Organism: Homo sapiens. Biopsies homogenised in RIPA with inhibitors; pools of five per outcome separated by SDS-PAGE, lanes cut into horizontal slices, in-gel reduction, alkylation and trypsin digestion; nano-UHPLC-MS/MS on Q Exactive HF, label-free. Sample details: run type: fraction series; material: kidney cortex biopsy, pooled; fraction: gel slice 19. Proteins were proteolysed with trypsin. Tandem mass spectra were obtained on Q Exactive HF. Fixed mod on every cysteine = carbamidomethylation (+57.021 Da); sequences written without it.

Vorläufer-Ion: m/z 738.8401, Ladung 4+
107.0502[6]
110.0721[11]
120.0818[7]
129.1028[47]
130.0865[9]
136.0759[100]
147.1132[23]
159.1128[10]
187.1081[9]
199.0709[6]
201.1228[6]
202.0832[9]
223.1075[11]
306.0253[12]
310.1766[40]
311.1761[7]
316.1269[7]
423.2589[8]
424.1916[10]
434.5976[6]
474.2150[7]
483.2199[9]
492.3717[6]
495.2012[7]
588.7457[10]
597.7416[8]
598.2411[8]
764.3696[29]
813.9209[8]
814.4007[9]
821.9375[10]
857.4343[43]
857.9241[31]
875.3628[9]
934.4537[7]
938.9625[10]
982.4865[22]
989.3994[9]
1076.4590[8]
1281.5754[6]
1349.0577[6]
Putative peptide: (-17.03)-QDKHYGYNSYSVSNSEKDIMAEIYK 0.90
Modified residues: cyclisation to pyroglutamate on the N-terminus
Elemental formula: C130H190N32O45S
Calculated mass: 2951.3284 Da
Backbone bonds with an ion: 10 of 24
Protein's organism: Homo sapiens
Neutral mass: 2951.331 Da
Residues the ladder does not order: Q1-Y7, S13-K17, D18-E22
Fragment matches: 110.0721 = immonium H, 129.1028 = y1-H2O, 130.0865 = y1-NH3, 136.0759 = immonium Y, 147.1132 = y1, 159.1128 = SV-CO internal, 187.1081 = SV internal, 199.0709 = a2, 202.0832 = NS internal, 310.1766 = y2, 423.2589 = y3, 474.2150 = b4-H2O, 495.2012 = b8++, 764.3696 = y13++, 813.9209 = y14++, 857.4343 = y15++, 875.3628 = b7, 938.9625 = y16++, 982.4865 = y8, 989.3994 = b8, 1076.4590 = b9